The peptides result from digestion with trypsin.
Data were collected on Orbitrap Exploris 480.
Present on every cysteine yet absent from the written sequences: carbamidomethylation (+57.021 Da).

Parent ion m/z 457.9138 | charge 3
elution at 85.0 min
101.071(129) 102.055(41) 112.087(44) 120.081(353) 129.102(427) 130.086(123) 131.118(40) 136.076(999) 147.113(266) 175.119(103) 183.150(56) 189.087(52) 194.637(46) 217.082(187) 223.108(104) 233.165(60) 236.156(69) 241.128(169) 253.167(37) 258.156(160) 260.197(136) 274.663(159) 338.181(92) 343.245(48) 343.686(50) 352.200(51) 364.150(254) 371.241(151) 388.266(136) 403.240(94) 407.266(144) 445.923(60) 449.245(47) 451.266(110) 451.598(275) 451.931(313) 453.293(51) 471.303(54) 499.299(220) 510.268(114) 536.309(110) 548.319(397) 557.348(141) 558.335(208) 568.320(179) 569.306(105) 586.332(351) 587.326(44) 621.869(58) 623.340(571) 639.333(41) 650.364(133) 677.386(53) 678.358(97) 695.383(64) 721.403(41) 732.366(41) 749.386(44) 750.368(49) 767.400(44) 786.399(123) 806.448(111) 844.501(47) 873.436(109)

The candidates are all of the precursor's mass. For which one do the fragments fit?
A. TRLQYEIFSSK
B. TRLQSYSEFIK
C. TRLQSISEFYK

Answer: B
b and y ions that find a matching peak: 5 for A, 11 for B and 7 for C.

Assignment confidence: high, 99%
Fragment annotation: 136.076 = imm. Y; 623.340 = y5; 129.102 = y1-18; 120.081 = imm. F; 586.332 = b5; 147.113 = y1; 364.150 = SEF internal; 499.299 = b4; 558.335 = a5; 217.082 = SE internal; 568.320 = b5-18; 241.128 = b2-17; 258.156 = b2; 371.241 = b3; 407.266 = y3; 260.197 = y2; 101.071 = imm. Q; 786.399 = y6; 130.086 = y1-17; 536.309 = y4; 873.436 = y7; 569.306 = b5-17; 471.303 = a4; 189.087 = SE-28 internal; 343.245 = a3; 112.087 = imm. R-17; 732.366 = b6-17; 102.055 = imm. E